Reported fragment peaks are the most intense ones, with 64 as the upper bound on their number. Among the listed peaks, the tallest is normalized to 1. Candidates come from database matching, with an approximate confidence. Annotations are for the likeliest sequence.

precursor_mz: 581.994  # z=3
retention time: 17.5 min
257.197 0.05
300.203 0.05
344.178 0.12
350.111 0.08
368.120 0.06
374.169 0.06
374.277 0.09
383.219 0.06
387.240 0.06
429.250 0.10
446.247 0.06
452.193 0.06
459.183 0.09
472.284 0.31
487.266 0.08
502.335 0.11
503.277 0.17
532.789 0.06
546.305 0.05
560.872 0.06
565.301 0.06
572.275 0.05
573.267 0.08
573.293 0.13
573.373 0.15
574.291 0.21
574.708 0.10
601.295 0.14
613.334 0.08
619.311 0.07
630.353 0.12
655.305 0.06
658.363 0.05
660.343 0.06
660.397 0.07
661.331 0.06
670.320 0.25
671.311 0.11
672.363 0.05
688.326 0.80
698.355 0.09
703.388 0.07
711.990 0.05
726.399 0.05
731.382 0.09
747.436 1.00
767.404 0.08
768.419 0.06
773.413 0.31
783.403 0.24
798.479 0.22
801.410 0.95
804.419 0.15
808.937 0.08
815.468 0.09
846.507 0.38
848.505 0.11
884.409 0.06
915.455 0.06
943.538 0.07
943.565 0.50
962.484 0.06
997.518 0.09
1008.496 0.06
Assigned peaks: 747.436 y8 | 801.410 b9 | 688.326 b8 | 943.565 y10 | 846.507 y9 | 773.413 a9 | 472.284 y10++ | 670.320 b8-H2O | 783.403 b9-H2O | 573.373 y6 | 601.295 b7 | 502.335 y5 | 429.250 b5 | 374.277 y3 | 660.397 y7 | 257.197 y2-H2O | 658.363 y14++
Candidates: {"KTAGAGDSLPVSSAGAVKK": "confident, 99%"}
Modified residues: none | Chemical formula: C74H130N22O26 | Bond coverage: 10 of 18 | Protein: Histone H2A (H2Abd, B2ZF75) | Residues: 127-145

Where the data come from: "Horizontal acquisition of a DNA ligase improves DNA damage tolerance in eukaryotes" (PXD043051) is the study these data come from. The material is from Adineta vaga. Recorded for this sample: material: whole animal soluble protein extract. Protease used: trypsin. The mass spectrometer was timsTOF Pro.